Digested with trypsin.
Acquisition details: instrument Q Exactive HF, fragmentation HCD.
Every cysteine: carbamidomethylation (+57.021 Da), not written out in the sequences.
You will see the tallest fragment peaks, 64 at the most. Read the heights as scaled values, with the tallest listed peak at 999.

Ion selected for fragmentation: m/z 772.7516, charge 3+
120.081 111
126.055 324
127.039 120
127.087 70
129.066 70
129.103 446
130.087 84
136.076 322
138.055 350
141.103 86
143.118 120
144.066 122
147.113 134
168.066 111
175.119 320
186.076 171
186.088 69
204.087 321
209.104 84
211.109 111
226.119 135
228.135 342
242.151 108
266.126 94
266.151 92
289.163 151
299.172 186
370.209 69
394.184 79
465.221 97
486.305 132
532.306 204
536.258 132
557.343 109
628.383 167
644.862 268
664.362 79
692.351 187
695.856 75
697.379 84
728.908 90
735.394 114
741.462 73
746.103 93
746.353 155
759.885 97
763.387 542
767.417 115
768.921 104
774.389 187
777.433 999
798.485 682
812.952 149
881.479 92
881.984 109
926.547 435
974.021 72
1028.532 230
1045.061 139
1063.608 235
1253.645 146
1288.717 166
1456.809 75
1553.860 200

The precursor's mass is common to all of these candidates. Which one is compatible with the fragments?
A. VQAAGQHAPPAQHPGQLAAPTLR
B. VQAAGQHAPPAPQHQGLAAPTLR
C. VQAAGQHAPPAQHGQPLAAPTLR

VQAAGQHAPPAPQHQGLAAPTLR, option B. A count of matched b and y ions gives 23 for A, 28 for B and 21 for C.

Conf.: 99%
Explained peaks: 175.12 [y1+] | 486.31 [y4+] | 557.34 [y5+] | 628.38 [y6+] | 741.46 [y7+] | 798.49 [y8+] | 926.55 [y9+] | 1063.61 [y10+] | 532.31 [y10++] | 1288.72 [y12+] | 644.86 [y12++] | 1456.81 [y14+] | 728.91 [y14++] | 1553.86 [y15+] | 777.43 [y15++] | 812.95 [y16++] | 881.48 [y17++] | 974.02 [y19++] | 1045.06 [y21++] | 228.14 [b2+] | 299.17 [b3+] | 370.21 [b4+] | 692.35 [b7+] | 763.39 [b8+] | 1028.53 [b11+] | 1253.65 [b13+] | 695.86 [b14++] | 759.89 [b15++] | 768.92 [y15-NH3++] | 211.11 [b2-NH3+] | 735.39 [a8+] | 129.07 [internal-AG] | 186.09 [internal-GQ] | 209.10 [internal-HA] | 226.12 [internal-PQ] | 242.15 [internal-GLA] | 266.13 [internal-QH] | 266.15 [internal-APP] | 394.18 [internal-QHQ] | 881.98 [y17++ iso1]